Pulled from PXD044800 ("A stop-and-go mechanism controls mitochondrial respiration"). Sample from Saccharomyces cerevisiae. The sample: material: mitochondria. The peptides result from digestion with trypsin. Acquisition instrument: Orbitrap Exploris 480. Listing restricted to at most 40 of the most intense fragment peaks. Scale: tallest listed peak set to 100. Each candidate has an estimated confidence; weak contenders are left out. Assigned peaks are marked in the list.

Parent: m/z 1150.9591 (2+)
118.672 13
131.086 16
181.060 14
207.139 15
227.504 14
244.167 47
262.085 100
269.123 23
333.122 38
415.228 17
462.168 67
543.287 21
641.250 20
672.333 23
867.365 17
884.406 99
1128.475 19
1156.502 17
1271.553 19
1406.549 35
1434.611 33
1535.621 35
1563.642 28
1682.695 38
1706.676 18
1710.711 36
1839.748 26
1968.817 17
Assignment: none found
Neutral mass: 2299.904 Da